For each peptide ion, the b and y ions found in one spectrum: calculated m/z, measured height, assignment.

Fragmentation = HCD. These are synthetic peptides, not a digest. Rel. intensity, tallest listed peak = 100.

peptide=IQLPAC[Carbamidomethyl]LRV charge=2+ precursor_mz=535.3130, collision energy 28
m/z 242.150 (I=73) <b(2)>
m/z 355.234 (I=14) <b(3)>
m/z 358.200 (I=12) <y(6) 2+>
m/z 414.742 (I=9) <y(7) 2+>
m/z 547.302 (I=1) <y(4)>
m/z 618.339 (I=3) <y(5)>
m/z 715.392 (I=100) <y(6)>
m/z 828.476 (I=55) <y(7)>
m/z 956.535 (I=3) <y(8)>

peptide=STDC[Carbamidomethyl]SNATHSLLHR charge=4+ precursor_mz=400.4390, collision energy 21
m/z 156.593 (I=1) <y(2) 2+>
m/z 175.119 (I=8) <y(1)>
m/z 189.087 (I=35) <b(2)>
m/z 213.135 (I=1) <y(3) 2+>
m/z 254.817 (I=2) <y(6) 3+>
m/z 288.500 (I=1) <y(7) 3+>
m/z 304.114 (I=3) <b(3)>
m/z 312.178 (I=11) <y(2)>
m/z 313.193 (I=3) <y(5) 2+>
m/z 350.193 (I=1) <y(9) 3+>
m/z 379.204 (I=6) <y(10) 3+>
m/z 381.722 (I=22) <y(6) 2+>
m/z 425.262 (I=9) <y(3)>
m/z 432.246 (I=25) <y(7) 2+>
m/z 432.547 (I=31) <y(11) 3+>
m/z 464.145 (I=4) <b(4)>
m/z 467.764 (I=41) <y(8) 2+>
m/z 470.890 (I=53) <y(12) 3+>
m/z 504.572 (I=15) <y(13) 3+>
m/z 524.786 (I=33) <y(9) 2+>
m/z 538.346 (I=5) <y(4)>
m/z 568.302 (I=100) <y(10) 2+>
m/z 625.378 (I=13) <y(5)>
m/z 648.317 (I=19) <y(11) 2+>
m/z 665.220 (I=1) <b(6)>
m/z 705.831 (I=3) <y(12) 2+>
m/z 762.437 (I=4) <y(6)>

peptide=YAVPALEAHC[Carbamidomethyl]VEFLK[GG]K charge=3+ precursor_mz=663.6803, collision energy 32
m/z 147.113 (I=9) <y(1)>
m/z 235.108 (I=100) <b(2)>
m/z 334.176 (I=7) <b(3)>
m/z 389.251 (I=22) <y(2)>
m/z 502.335 (I=7) <y(3)>
m/z 587.805 (I=9) <y(8) 2+>
m/z 649.403 (I=10) <y(4)>
m/z 687.845 (I=6) <y(10) 2+>
m/z 744.393 (I=16) <b(7)>
m/z 778.446 (I=11) <y(5)>
m/z 779.906 (I=20) <y(12) 2+>
m/z 815.430 (I=2) <b(8)>
m/z 828.432 (I=89) <y(13) 2+>
m/z 877.514 (I=8) <y(6)>
m/z 877.967 (I=10) <y(14) 2+>
m/z 913.485 (I=3) <y(15) 2+>
m/z 1037.545 (I=16) <y(7)>
m/z 1174.604 (I=15) <y(8)>
m/z 1245.641 (I=7) <y(9)>
m/z 1374.683 (I=4) <y(10)>

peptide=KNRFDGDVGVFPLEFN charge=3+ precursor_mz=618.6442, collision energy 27
m/z 133.061 (I=12) <y(1)>
m/z 280.129 (I=12) <y(2)>
m/z 409.172 (I=1) <y(3)>
m/z 417.199 (I=1) <b(7) 2+>
m/z 466.733 (I=2) <b(8) 2+>
m/z 495.244 (I=5) <b(9) 2+>
m/z 544.778 (I=30) <b(10) 2+>
m/z 618.312 (I=100) <b(11) 2+>
m/z 619.309 (I=21) <y(5)>
m/z 661.342 (I=2) <b(5)>
m/z 666.838 (I=13) <b(12) 2+>
m/z 723.380 (I=40) <b(13) 2+>
m/z 766.377 (I=2) <y(6)>
m/z 787.902 (I=75) <b(14) 2+>
m/z 833.390 (I=2) <b(7)>
m/z 861.436 (I=9) <b(15) 2+>
m/z 932.458 (I=1) <b(8)>
m/z 989.480 (I=3) <b(9)>
m/z 1088.548 (I=6) <b(10)>
m/z 1136.562 (I=2) <y(10)>
m/z 1235.617 (I=6) <b(11)>

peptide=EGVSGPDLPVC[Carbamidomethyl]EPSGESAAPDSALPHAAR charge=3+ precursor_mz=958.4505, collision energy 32
m/z 175.119 (I=7) <y(1)>
m/z 187.071 (I=13) <b(2)>
m/z 246.156 (I=5) <y(2)>
m/z 276.156 (I=4) <y(5) 2+>
m/z 286.140 (I=5) <b(3)>
m/z 317.193 (I=6) <y(3)>
m/z 411.733 (I=3) <y(8) 2+>
m/z 430.193 (I=3) <b(5)>
m/z 454.252 (I=4) <y(4)>
m/z 517.773 (I=22) <y(10) 2+>
m/z 551.305 (I=63) <y(5)>
m/z 553.291 (I=6) <y(11) 2+>
m/z 664.389 (I=11) <y(6)>
m/z 735.426 (I=7) <y(7)>
m/z 755.357 (I=17) <b(8)>
m/z 817.400 (I=9) <y(17) 2+>
m/z 822.458 (I=28) <y(8)>
m/z 937.485 (I=10) <y(9)>
m/z 951.478 (I=4) <b(10)>
m/z 961.937 (I=3) <y(19) 2+>
m/z 1034.538 (I=100) <y(10)>
m/z 1059.997 (I=29) <y(21) 2+>
m/z 1105.575 (I=24) <y(11)>
m/z 1111.509 (I=4) <b(11)>
m/z 1116.539 (I=6) <y(22) 2+>
m/z 1176.612 (I=9) <y(12)>
m/z 1222.579 (I=8) <y(24) 2+>
m/z 1240.551 (I=10) <b(12)>
m/z 1251.090 (I=3) <y(25) 2+>
m/z 1263.644 (I=10) <y(13)>
m/z 1294.606 (I=3) <y(26) 2+>
m/z 1392.687 (I=3) <y(14)>
m/z 1449.708 (I=4) <y(15)>
m/z 1536.740 (I=4) <y(16)>
m/z 1633.793 (I=12) <y(17)>

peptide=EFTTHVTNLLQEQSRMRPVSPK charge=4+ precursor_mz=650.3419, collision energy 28
m/z 147.113 (I=12) <y(1)>
m/z 244.166 (I=12) <y(2)>
m/z 277.118 (I=12) <b(2)>
m/z 593.330 (I=6) <y(10) 2+>
m/z 628.676 (I=12) <y(16) 3+>
m/z 639.316 (I=12) <b(16) 3+>
m/z 657.851 (I=19) <y(11) 2+>
m/z 661.698 (I=25) <y(17) 3+>
m/z 707.385 (I=50) <y(18) 3+>
m/z 715.341 (I=6) <b(6)>
m/z 721.880 (I=100) <y(12) 2+>
m/z 741.067 (I=31) <y(19) 3+>
m/z 774.750 (I=81) <y(20) 3+>
m/z 778.422 (I=62) <y(13) 2+>
m/z 785.734 (I=12) <b(20) 3+>
m/z 818.085 (I=19) <b(21) 3+>
m/z 823.773 (I=6) <y(21) 3+>
m/z 834.964 (I=19) <y(14) 2+>
m/z 891.986 (I=19) <y(15) 2+>
m/z 942.510 (I=25) <y(16) 2+>
m/z 992.044 (I=12) <y(17) 2+>
m/z 1043.516 (I=12) <b(9)>

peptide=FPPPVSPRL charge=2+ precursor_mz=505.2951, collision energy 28
m/z 132.102 (I=1) <y(1)>
m/z 245.128 (I=22) <b(2)>
m/z 334.708 (I=7) <y(6) 2+>
m/z 342.181 (I=2) <b(3)>
m/z 383.235 (I=42) <y(7) 2+>
m/z 431.761 (I=41) <y(8) 2+>
m/z 472.288 (I=1) <y(4)>
m/z 571.356 (I=1) <y(5)>
m/z 668.409 (I=17) <y(6)>
m/z 765.462 (I=100) <y(7)>
m/z 862.515 (I=1) <y(8)>

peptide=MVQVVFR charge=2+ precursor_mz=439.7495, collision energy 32
m/z 175.119 (I=18) <y(1)>
m/z 231.116 (I=15) <b(2)>
m/z 322.187 (I=16) <y(2)>
m/z 359.175 (I=8) <b(3)>
m/z 421.256 (I=27) <y(3)>
m/z 520.324 (I=45) <y(4)>
m/z 648.383 (I=100) <y(5)>
m/z 747.451 (I=20) <y(6)>

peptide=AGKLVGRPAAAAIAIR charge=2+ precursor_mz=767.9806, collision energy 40
m/z 129.066 (I=3) <b(2)>
m/z 175.119 (I=85) <y(1)>
m/z 257.161 (I=32) <b(3)>
m/z 288.203 (I=7) <y(2)>
m/z 359.240 (I=7) <y(3)>
m/z 370.245 (I=70) <b(4)>
m/z 427.266 (I=2) <y(9) 2+>
m/z 461.285 (I=6) <b(10) 2+>
m/z 469.313 (I=18) <b(5)>
m/z 472.324 (I=4) <y(4)>
m/z 496.804 (I=18) <b(11) 2+>
m/z 505.317 (I=3) <y(10) 2+>
m/z 526.335 (I=5) <b(6)>
m/z 532.322 (I=25) <b(12) 2+>
m/z 533.828 (I=4) <y(11) 2+>
m/z 543.361 (I=7) <y(5)>
m/z 583.362 (I=4) <y(12) 2+>
m/z 588.864 (I=5) <b(13) 2+>
m/z 614.398 (I=6) <y(6)>
m/z 624.383 (I=2) <b(14) 2+>
m/z 639.904 (I=3) <y(13) 2+>
m/z 682.436 (I=19) <b(7)>
m/z 685.436 (I=9) <y(7)>
m/z 703.951 (I=2) <y(14) 2+>
m/z 732.462 (I=2) <y(15) 2+>
m/z 756.473 (I=4) <y(8)>
m/z 779.489 (I=6) <b(8)>
m/z 850.526 (I=3) <b(9)>
m/z 853.525 (I=100) <y(9)>
m/z 921.563 (I=4) <b(10)>
m/z 992.600 (I=17) <b(11)>
m/z 1009.627 (I=1) <y(10)>
m/z 1063.637 (I=31) <b(12)>
m/z 1066.648 (I=2) <y(11)>
m/z 1176.721 (I=7) <b(13)>
m/z 1247.758 (I=12) <b(14)>
m/z 1360.842 (I=3) <b(15)>

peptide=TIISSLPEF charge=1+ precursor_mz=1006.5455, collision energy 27
m/z 215.139 (I=18) <b(2)>
m/z 295.129 (I=3) <y(2)>
m/z 328.223 (I=18) <b(3)>
m/z 392.182 (I=100) <y(3)>
m/z 415.255 (I=9) <b(4)>
m/z 502.287 (I=20) <b(5)>
m/z 505.266 (I=15) <y(4)>
m/z 615.371 (I=14) <b(6)>
m/z 792.414 (I=3) <y(7)>
m/z 841.467 (I=1) <b(8)>

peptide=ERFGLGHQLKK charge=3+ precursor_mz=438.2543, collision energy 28
m/z 147.113 (I=66) <y(1)>
m/z 275.208 (I=14) <y(2)>
m/z 327.208 (I=22) <y(5) 2+>
m/z 355.719 (I=11) <y(6) 2+>
m/z 388.292 (I=14) <y(3)>
m/z 399.206 (I=33) <b(7) 2+>
m/z 463.236 (I=100) <b(8) 2+>
m/z 490.241 (I=23) <b(4)>
m/z 516.350 (I=25) <y(4)>
m/z 519.778 (I=38) <b(9) 2+>
m/z 583.825 (I=56) <b(10) 2+>
m/z 603.325 (I=18) <b(5)>
m/z 653.409 (I=10) <y(5)>
m/z 660.346 (I=78) <b(6)>
m/z 710.431 (I=8) <y(6)>
m/z 797.405 (I=35) <b(7)>
m/z 925.464 (I=14) <b(8)>
m/z 1038.548 (I=8) <b(9)>

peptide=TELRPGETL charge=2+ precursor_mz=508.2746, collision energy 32
m/z 132.102 (I=29) <y(1)>
m/z 231.098 (I=32) <b(2)>
m/z 233.150 (I=29) <y(2)>
m/z 500.283 (I=27) <b(4)>
m/z 516.266 (I=21) <y(5)>
m/z 654.357 (I=17) <b(6)>
m/z 672.367 (I=27) <y(6)>
m/z 783.400 (I=55) <b(7)>
m/z 785.452 (I=100) <y(7)>
m/z 884.447 (I=25) <b(8)>
m/z 914.494 (I=17) <y(8)>

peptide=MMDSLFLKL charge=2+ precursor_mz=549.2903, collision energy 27
m/z 132.102 (I=5) <y(1)>
m/z 260.197 (I=21) <y(2)>
m/z 263.088 (I=25) <b(2)>
m/z 373.281 (I=7) <y(3)>
m/z 378.115 (I=9) <b(3)>
m/z 465.147 (I=3) <b(4)>
m/z 483.770 (I=3) <y(8) 2+>
m/z 520.349 (I=13) <y(4)>
m/z 578.231 (I=3) <b(5)>
m/z 633.433 (I=5) <y(5)>
m/z 720.465 (I=15) <y(6)>
m/z 725.300 (I=6) <b(6)>
m/z 835.492 (I=100) <y(7)>
m/z 838.384 (I=7) <b(7)>
m/z 966.533 (I=58) <y(8)>